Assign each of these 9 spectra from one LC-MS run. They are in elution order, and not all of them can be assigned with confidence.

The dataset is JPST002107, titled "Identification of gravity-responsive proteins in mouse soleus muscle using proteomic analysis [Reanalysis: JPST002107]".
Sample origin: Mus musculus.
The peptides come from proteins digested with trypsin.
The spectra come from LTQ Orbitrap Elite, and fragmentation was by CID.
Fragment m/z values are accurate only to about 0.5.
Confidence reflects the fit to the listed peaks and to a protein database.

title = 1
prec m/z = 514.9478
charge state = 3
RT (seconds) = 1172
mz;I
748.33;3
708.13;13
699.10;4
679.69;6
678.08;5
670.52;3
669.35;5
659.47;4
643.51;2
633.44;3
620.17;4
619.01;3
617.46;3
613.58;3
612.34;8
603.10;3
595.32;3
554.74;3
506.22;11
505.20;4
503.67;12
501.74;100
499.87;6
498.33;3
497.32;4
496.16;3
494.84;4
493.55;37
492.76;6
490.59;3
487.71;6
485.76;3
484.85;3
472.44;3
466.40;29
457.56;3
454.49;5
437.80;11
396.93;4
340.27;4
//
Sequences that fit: no confident match
Measured neutral mass: 1541.822 Da

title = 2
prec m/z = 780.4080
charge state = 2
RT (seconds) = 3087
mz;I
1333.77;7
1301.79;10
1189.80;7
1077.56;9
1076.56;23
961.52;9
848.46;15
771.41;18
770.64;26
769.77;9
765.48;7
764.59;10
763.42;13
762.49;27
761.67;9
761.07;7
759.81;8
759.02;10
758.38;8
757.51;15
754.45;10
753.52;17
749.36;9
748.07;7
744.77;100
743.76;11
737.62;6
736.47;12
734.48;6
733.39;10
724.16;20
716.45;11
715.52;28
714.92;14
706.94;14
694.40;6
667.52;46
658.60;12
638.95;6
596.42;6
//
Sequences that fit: unidentified
Measured neutral mass: 1558.801 Da

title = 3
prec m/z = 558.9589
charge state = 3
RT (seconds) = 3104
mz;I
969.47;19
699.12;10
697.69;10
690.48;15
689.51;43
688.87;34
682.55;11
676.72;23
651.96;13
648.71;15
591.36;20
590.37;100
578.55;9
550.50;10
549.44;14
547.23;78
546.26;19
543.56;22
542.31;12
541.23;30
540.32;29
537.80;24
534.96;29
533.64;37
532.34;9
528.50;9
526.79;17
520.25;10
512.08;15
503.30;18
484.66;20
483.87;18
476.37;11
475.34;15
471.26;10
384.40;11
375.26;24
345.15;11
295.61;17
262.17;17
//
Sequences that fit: {"(+57.02)-QLDEKDSLVSQLSR": "35%"}
Measured neutral mass: 1673.855 Da
What each peak is: [(262.17, "y2"), (375.26, "y3"), (503.30, "y4"), (590.37, "y5"), (689.51, "y6"), (688.87, "y12 2+"), (543.56, "b9 2+"), (591.36, "y5 13C"), (690.48, "y6 13C")]

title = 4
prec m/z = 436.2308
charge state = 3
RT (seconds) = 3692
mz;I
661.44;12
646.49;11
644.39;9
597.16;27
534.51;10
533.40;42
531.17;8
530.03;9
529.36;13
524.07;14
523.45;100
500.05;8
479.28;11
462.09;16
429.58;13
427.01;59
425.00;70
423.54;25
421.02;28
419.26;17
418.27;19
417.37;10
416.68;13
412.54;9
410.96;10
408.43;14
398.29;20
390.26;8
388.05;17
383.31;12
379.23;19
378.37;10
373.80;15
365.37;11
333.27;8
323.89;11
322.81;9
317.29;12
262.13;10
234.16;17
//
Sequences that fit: {"NFDK(+57.02)VLAEWK": "45%", "NFD(+57.02)KVLAEWK": "25%"}
Positional isomers that this scan does not fully resolve.
Measured neutral mass: 1305.671 Da
What each peak is under the best match: [(333.27, "y2"), (533.40, "y4"), (646.49, "y5"), (323.89, "y5 2+"), (523.45, "y8 2+"), (597.16, "y9 2+"), (262.13, "b2"), (661.44, "b5"), (388.05, "b6 2+"), (423.54, "b7 2+"), (234.16, "a2"), (534.51, "y4 13C")]

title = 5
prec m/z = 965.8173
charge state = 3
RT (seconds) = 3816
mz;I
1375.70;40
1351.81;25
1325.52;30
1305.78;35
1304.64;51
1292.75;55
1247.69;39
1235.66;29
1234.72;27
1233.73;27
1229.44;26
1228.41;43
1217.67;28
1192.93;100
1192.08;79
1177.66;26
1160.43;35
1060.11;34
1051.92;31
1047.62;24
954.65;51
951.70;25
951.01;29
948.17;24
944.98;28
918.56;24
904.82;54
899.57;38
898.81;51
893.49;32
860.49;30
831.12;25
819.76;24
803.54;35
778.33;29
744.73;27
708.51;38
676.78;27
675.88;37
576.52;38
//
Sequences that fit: no peptide assigned
Measured neutral mass: 2894.430 Da

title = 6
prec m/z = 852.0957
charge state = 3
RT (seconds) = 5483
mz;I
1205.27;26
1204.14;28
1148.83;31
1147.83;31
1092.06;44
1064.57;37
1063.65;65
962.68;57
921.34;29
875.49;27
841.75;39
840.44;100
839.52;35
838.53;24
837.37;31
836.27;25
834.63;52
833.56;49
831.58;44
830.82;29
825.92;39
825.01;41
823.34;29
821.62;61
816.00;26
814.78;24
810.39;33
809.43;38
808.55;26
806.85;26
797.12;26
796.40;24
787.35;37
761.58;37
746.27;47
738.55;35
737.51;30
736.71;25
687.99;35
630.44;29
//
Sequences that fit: {"EKSEFK(+58.01)LELDDVTSNMEQIIK": "25%", "EK(+58.01)SEFKLELDDVTSNMEQIIK": "10%"}
Positional isomers that this scan does not fully resolve.
Measured neutral mass: 2553.265 Da
What each peak is under the best match: [(630.44, "y5"), (761.58, "y6"), (875.49, "y7"), (962.68, "y8"), (1063.65, "y9"), (797.12, "b13 2+"), (840.44, "b14 2+"), (737.51, "b12-H2O 2+ or y18 3+"), (1064.57, "y9 13C")]

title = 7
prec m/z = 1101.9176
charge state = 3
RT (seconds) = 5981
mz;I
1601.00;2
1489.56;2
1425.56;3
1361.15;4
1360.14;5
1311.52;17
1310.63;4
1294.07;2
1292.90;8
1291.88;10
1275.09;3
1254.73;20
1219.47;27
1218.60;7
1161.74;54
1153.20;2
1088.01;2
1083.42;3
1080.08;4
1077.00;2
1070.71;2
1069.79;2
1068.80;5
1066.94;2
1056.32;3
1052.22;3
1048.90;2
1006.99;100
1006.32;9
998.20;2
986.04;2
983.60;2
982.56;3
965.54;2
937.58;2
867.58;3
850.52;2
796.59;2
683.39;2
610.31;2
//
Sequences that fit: {"LVNQEVLADPLVPPQ(+0.98)LTIKDFYMTDSISR": "60%", "LVNQEVLADPLVPPQLTIKDFYMTDSISR picked at isotope +1": "5%"}
The extra dalton could be deamidation or an isotope peak.
Measured neutral mass: 3302.731 Da
What each peak is under the best match: [(1006.99, "y17 2+"), (1161.74, "y20 2+"), (1219.47, "y21 2+"), (1254.73, "y22 2+"), (1311.52, "y23 2+"), (1425.56, "y25 2+"), (683.39, "b6"), (867.58, "b8"), (982.56, "b9"), (1291.88, "b12"), (850.52, "b8-NH3"), (983.60, "b9 13C"), (1292.90, "b12 13C")]

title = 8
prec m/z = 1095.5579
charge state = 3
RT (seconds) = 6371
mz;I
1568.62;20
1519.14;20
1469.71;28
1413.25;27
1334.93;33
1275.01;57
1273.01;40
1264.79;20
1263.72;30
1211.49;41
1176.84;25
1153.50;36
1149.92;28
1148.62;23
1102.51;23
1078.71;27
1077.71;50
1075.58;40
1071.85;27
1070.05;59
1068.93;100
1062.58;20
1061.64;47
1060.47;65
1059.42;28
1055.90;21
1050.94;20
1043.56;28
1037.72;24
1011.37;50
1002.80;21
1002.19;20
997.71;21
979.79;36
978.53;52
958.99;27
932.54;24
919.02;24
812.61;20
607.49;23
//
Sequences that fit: {"LGTTRAPSYGAGELLDFSLADAVNQEFLATR picked at isotope +1": "35%"}
Measured neutral mass: 3283.652 Da (M+1 peak)
What each peak is: [(607.49, "y5"), (978.53, "y8"), (1077.71, "y9"), (1148.62, "y10"), (1263.72, "y11"), (1334.93, "y12"), (1075.58, "b11"), (919.02, "b18 2+"), (1011.37, "b20 2+"), (1068.93, "b21 2+"), (1153.50, "b23 2+"), (1275.01, "b25 2+"), (1002.19, "b20-H2O 2+"), (1078.71, "y9 13C"), (1264.79, "y11 13C")]

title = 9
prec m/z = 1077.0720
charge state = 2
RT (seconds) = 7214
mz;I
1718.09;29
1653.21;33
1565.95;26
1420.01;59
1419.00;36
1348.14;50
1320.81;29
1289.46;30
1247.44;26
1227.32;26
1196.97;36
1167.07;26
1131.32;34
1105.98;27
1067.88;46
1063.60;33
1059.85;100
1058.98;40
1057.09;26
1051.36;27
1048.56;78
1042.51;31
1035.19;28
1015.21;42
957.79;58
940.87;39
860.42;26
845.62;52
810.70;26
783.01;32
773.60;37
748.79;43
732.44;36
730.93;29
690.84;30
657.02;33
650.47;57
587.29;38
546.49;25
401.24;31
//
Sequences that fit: unassigned
Measured neutral mass: 2152.129 Da